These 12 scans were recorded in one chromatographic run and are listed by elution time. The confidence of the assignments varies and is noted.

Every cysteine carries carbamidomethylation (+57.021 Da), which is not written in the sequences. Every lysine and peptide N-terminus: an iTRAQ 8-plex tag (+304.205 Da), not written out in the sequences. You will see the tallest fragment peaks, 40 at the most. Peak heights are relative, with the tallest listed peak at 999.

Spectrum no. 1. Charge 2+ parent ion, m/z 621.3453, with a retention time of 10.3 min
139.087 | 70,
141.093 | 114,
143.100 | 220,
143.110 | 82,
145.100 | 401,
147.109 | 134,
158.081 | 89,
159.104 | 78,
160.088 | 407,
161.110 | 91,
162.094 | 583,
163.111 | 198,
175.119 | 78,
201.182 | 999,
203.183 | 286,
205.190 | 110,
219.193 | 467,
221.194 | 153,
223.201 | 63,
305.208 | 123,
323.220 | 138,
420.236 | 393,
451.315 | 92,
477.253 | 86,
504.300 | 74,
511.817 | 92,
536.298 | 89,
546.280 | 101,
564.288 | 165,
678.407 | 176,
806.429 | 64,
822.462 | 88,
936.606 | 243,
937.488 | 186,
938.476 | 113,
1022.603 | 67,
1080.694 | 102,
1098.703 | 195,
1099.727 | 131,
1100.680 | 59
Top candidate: DGSP[+15.9949]GGK [50%]; alternatively something else [50%]
Labelled peaks:
* 420.236 = b1
* 678.407 = y4
* 564.288 = b3
* 305.208 = tag ion
* 546.280 = b3-H2O
* 451.315 = y1
* 536.298 = a3
* 822.462 = y6
* 477.253 = b2

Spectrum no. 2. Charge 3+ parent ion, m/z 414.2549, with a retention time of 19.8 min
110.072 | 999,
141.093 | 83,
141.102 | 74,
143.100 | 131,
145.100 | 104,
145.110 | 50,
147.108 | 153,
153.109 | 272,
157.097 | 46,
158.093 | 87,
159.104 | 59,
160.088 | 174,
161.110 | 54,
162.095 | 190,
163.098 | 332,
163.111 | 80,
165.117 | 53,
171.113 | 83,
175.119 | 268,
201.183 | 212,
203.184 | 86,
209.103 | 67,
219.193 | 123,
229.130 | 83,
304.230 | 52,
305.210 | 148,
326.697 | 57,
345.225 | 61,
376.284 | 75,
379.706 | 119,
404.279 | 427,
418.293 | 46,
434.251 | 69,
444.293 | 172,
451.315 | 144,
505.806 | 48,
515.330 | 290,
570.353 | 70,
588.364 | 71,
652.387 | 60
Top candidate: VPSHAVVAR selected as M+1 [99%]
Order not fixed by the main ion series: P2-S3, V7-A8
Labelled peaks:
* 110.072 = immonium H
* 404.279 = b1
* 515.330 = y5
* 175.119 = y1
* 444.293 = y4
* 305.210 = tag ion
* 158.093 = y1-NH3
* 229.130 = y2-NH3
* 171.113 = int. AV
* 376.284 = a1
* 588.364 = b3
* 570.353 = b3-H2O
* 209.103 = int. HA
* 345.225 = y3
* 652.387 = y6
* 326.697 = y6 2+

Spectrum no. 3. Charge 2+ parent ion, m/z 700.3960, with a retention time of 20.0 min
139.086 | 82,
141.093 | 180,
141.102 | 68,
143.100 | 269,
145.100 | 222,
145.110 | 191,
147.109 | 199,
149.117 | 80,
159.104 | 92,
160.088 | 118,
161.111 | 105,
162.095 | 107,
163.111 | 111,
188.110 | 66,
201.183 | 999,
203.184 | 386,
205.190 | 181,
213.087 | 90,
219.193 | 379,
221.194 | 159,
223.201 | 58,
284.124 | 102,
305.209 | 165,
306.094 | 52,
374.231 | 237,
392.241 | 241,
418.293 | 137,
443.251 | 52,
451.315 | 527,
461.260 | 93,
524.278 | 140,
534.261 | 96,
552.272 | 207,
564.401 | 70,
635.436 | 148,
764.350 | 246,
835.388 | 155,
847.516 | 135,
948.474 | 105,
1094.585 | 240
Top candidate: SCPDAIK selected as M+1 [98%]
Taxon: Homo sapiens; Order not fixed by the main ion series: P3-D4
Labelled peaks:
* 451.315 = y1
* 764.350 = b4
* 392.241 = b1
* 552.272 = b2
* 305.209 = tag ion
* 835.388 = b5
* 635.436 = y3
* 524.278 = a2
* 847.516 = y5
* 948.474 = b6
* 284.124 = int. PDA
* 534.261 = b2-H2O
* 564.401 = y2

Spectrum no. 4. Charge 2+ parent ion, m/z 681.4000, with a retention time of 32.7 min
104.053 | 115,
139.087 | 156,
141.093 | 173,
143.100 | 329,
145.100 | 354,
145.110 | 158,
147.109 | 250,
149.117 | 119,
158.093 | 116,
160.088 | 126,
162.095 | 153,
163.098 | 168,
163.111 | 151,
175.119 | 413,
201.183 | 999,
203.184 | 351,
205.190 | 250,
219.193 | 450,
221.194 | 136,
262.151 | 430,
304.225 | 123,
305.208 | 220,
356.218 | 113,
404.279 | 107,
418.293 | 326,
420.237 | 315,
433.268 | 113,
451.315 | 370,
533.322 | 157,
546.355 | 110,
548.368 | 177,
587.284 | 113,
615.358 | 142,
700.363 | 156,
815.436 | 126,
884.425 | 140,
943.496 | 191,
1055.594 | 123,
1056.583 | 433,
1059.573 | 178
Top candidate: LQAEAQQLR selected as M+1 [98%]
Taxon: Homo sapiens; Order not fixed by the main ion series: A3-E4, A5-L8
Labelled peaks:
* 175.119 = y1
* 418.293 = b1
* 943.496 = y8
* 615.358 = y5
* 815.436 = y7
* 158.093 = y1-NH3
* 546.355 = b2

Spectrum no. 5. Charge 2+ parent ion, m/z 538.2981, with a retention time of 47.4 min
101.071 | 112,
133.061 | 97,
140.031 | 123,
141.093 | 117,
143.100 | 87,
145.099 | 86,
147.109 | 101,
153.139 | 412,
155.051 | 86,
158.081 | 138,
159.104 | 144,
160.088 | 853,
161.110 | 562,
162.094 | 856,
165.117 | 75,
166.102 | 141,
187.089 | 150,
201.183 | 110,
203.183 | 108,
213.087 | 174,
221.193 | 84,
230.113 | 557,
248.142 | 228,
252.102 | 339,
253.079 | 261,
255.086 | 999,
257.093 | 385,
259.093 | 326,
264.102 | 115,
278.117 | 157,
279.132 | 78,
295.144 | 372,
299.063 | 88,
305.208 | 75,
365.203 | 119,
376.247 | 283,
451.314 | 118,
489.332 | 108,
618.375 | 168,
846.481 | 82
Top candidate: ALELDPN [95%]
Precursor mass error: -4.4 ppm; Termini: one end was not made by the enzyme; Order not fixed by the main ion series: L4-D5
Labelled peaks:
* 230.113 = y2
* 376.247 = b1
* 213.087 = y2-NH3
* 618.375 = b3
* 489.332 = b2
* 133.061 = y1
* 846.481 = b5

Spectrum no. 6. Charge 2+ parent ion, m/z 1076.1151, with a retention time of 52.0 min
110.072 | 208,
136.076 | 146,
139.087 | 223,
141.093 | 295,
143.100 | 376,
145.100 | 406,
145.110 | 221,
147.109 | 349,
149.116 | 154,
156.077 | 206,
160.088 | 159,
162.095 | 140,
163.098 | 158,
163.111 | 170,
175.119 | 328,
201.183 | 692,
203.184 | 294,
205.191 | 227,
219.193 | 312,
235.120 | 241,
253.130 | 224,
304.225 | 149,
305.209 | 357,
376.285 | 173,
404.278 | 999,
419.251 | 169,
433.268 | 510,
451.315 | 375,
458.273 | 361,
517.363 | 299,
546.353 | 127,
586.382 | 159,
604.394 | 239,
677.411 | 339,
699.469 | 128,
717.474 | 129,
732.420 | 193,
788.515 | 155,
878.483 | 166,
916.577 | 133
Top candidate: VLSLAQEQVGGSPEK selected as M+1 [98%]
Order not fixed by the main ion series: E7-V9, G10-S12, P13-E14
Labelled peaks:
* 404.278 = b1
* 451.315 = y1
* 305.209 = tag ion
* 677.411 = y3
* 517.363 = b2
* 604.394 = b3
* 376.285 = a1
* 878.483 = y6
* 586.382 = b3-H2O
* 788.515 = b5
* 916.577 = b6
* 717.474 = b4
* 699.469 = b4-H2O

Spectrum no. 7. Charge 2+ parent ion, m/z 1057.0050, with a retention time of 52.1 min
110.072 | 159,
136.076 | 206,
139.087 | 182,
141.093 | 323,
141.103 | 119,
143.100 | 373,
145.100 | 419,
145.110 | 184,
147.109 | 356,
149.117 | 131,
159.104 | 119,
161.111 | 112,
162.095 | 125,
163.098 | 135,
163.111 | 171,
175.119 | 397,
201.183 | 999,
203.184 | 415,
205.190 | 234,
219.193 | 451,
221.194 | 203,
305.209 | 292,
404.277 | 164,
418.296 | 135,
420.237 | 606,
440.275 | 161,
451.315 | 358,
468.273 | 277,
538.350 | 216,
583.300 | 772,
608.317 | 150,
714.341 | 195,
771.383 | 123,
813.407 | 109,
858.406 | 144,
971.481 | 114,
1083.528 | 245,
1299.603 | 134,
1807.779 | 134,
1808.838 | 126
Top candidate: YDMVTDCGYTISQVR selected as M+1 [85%]; alternatively something else [15%]
Taxon: Homo sapiens; Order not fixed by the main ion series: T5-D6, C7-V14
Labelled peaks:
* 583.300 = b2
* 175.119 = y1
* 305.209 = tag ion
* 468.273 = b1
* 1083.528 = y9
* 136.076 = immonium Y
* 714.341 = b3
* 440.275 = a1
* 1299.603 = y11
* 813.407 = b4

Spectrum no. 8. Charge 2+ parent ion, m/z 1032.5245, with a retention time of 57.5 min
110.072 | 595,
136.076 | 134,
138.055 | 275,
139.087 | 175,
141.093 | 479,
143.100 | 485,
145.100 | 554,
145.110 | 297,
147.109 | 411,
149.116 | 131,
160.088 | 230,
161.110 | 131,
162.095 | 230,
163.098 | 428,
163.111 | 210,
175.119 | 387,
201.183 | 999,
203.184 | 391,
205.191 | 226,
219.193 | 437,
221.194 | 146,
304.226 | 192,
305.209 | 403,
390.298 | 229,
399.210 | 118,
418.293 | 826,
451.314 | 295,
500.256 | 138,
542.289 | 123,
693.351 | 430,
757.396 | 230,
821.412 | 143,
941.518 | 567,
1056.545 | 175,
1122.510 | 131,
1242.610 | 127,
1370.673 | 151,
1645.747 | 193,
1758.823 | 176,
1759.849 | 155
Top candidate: ICDQWDALGSLTHSR selected as M+1 [90%]
Taxon: Homo sapiens; Order not fixed by the main ion series: C2-D3, A7-L8, G9-L11, H13-S14
Labelled peaks:
* 418.293 = b1
* 110.072 = immonium H
* 941.518 = y9
* 693.351 = b3
* 175.119 = y1
* 757.396 = y7
* 390.298 = a1
* 1645.747 = y14
* 1056.545 = y10
* 1370.673 = y12
* 821.412 = b4
* 500.256 = y4
* 1122.510 = b6
* 1242.610 = y11
* 399.210 = y3

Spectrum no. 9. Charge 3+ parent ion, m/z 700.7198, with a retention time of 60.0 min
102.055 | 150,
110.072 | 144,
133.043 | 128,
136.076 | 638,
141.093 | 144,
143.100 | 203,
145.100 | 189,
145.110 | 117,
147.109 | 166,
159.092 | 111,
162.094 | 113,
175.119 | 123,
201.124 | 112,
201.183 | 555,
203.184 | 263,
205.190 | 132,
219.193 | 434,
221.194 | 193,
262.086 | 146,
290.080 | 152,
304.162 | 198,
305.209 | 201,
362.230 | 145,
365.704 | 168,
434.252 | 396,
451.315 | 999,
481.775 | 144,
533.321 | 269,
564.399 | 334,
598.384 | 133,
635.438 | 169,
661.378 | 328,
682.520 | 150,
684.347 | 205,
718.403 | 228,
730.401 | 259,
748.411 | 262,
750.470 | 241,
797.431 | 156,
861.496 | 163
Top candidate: Q[+0.9840]VQSLTCEVDALK [99%]
Precursor mass error: -0.9 ppm; Taxon: Homo sapiens; Order not fixed by the main ion series: T6-V9
Labelled peaks:
* 451.315 = y1
* 434.252 = b1
* 564.399 = y2
* 661.378 = b3
* 533.321 = b2
* 748.411 = b4
* 730.401 = b4-H2O
* 750.470 = y4
* 305.209 = tag ion
* 635.438 = y3
* 861.496 = b5
* 102.055 = immonium E
* 133.043 = immonium C(cam)

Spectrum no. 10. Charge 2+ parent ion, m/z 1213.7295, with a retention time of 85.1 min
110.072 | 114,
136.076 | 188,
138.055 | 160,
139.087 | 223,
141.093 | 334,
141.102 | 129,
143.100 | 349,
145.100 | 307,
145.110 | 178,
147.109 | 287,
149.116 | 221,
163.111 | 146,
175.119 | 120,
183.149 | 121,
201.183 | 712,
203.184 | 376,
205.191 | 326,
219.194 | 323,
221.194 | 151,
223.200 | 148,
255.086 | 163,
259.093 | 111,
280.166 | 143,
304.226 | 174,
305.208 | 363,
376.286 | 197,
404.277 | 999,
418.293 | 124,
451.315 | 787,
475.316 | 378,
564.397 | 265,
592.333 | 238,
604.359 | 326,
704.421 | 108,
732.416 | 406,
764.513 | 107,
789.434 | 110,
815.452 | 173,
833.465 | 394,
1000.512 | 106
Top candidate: VAEQTPLSALYLASLIK selected as M+1 [99%]
Taxon: Homo sapiens; Order not fixed by the main ion series: P6-A13, S14-L15
Labelled peaks:
* 404.277 = b1
* 451.315 = y1
* 732.416 = b4
* 833.465 = b5
* 475.316 = b2
* 604.359 = b3
* 564.397 = y2
* 376.286 = a1
* 136.076 = immonium Y
* 815.452 = b5-H2O
* 704.421 = a4
* 764.513 = y4

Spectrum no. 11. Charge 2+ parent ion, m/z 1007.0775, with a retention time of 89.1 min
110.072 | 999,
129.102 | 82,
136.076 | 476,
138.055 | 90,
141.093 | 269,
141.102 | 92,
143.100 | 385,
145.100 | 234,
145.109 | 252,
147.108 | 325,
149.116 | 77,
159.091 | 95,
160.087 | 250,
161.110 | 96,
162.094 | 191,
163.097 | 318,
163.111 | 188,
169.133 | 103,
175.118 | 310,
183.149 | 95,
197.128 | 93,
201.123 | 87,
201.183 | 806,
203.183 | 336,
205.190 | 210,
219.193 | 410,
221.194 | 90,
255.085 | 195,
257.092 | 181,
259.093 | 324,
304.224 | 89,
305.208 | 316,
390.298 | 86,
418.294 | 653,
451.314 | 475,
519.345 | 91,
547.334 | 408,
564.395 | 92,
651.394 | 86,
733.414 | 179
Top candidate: LEWLSLLSDAEK selected as M+1 [45%]; alternatively something else [55%]
Labelled peaks:
* 418.294 = b1
* 451.314 = y1
* 547.334 = b2
* 733.414 = b3
* 159.091 = immonium W
* 519.345 = a2
* 390.298 = a1
* 651.394 = y3

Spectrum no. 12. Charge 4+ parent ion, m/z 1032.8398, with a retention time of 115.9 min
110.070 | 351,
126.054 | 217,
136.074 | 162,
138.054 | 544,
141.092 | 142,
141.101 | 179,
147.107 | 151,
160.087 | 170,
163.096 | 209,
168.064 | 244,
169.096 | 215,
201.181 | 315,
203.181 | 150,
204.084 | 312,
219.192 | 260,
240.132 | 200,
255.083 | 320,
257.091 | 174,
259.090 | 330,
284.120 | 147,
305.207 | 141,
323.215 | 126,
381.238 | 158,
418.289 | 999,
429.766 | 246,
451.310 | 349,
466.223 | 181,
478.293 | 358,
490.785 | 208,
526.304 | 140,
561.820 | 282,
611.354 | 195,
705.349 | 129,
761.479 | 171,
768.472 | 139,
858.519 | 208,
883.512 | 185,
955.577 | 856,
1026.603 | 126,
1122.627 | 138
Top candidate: LPPGVDPAAVTSALSPEGVLSIQAAPASAQAPPPAAAK selected as M+2 [55%]; alternatively something else [45%]
Labelled peaks:
* 418.289 = b1
* 955.577 = y7
* 478.293 = y7 2+
* 451.310 = y1
* 429.766 = y6 2+
* 858.519 = y6
* 240.132 = int. PAA
* 883.512 = b6
* 466.223 = int. PPGVD
* 761.479 = y5
* 381.238 = y5 2+
* 284.120 = int. DPA
* 305.207 = tag ion
* 768.472 = b5
* 1122.627 = b9
* 1026.603 = y8

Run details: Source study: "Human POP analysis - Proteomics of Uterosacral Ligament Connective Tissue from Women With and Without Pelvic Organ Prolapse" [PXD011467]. Organism: Homo sapiens. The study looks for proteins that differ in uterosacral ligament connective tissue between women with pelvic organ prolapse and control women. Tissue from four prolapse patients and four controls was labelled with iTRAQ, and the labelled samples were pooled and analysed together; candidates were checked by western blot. Sample conditions: material: uterosacral ligament connective tissue. Digestion of the proteins employed trypsin. MS used: Q Exactive.